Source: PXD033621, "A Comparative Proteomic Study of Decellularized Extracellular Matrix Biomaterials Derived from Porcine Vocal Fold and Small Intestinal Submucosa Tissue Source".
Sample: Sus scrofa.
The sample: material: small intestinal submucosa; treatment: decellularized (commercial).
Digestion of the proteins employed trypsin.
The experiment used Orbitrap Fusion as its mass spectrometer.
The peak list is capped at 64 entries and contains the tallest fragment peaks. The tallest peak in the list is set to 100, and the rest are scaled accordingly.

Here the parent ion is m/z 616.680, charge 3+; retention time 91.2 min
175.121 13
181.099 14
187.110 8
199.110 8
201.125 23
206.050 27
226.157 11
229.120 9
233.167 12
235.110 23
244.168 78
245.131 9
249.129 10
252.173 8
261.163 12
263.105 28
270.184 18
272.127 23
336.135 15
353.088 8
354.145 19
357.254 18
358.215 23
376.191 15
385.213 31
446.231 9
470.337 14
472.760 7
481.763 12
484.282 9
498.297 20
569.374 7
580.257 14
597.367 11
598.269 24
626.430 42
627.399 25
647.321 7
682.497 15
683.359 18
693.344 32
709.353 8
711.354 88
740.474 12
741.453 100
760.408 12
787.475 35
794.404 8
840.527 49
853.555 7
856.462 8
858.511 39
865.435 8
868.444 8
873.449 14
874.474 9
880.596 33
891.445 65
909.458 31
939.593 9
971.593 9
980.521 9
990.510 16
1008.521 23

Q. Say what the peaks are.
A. 181.099 is int(PT-H2O) | 199.110 is int(PT) | 201.125 is int(TV) | 226.157 is y2-H2O | 233.167 is int(FL-CO) | 244.168 is y2 | 245.131 is int(PF) | 261.163 is int(FL) | 270.184 is int(GVL) | 272.127 is int(VDG) | 336.135 is b3-H2O | 354.145 is b3 | 357.254 is y3 | 358.215 is int(PFL) | 385.213 is int(DGVL) | 446.231 is b8-H2O++ | 470.337 is y4 | 580.257 is b5-H2O | 598.269 is b5 | 626.430 is y6 | 683.359 is a6 | 693.344 is b6-H2O | 711.354 is b6 | 741.453 is y7 | 840.527 is y8 | 891.445 is b8-H2O | 909.458 is b8 | 939.593 is y9 | 990.510 is b9-H2O | 1008.521 is b9

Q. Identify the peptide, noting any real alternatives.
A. ESHPFLPTVVDGVLLPK [0.99]